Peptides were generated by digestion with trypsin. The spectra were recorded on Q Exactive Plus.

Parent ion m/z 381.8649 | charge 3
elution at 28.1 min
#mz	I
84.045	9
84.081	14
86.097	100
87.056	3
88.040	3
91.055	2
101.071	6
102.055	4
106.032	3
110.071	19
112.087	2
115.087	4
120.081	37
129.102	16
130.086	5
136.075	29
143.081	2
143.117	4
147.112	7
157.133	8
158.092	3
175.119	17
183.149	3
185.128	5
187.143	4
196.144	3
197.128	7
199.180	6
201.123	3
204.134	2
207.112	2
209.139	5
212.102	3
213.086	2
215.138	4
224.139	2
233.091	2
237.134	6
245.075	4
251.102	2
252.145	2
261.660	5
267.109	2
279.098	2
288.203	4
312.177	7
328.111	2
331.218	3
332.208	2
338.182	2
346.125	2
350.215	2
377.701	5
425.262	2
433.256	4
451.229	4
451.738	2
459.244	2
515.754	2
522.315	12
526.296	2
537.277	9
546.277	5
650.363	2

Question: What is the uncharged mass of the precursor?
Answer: 1142.573 Da, where the mass equals 3 times (m/z − 1.00728).

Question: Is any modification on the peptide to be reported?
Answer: The answer is no.

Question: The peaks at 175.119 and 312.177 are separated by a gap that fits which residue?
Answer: Delta = 137.058; match: histidine (H) (residue mass 137.059).

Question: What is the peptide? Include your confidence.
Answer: YDETLPIHR, confident

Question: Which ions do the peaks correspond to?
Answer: 84.045 (E-H2O immonium), 86.097 (L/I immonium), 88.040 (D immonium), 102.055 (E immonium), 110.071 (H immonium), 112.087 (R-NH3 immonium), 136.075 (Y immonium), 158.092 (y1-NH3), 175.119 (y1), 187.143 (internal TL-CO), 197.128 (internal TL-H2O), 215.138 (internal TL), 245.075 (internal DE), 251.102 (a2), 261.660 (y4++), 279.098 (b2), 312.177 (y2), 328.111 (internal DET-H2O), 346.125 (internal DET), 425.262 (y3), 522.315 (y4)

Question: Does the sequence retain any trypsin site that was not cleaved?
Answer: No.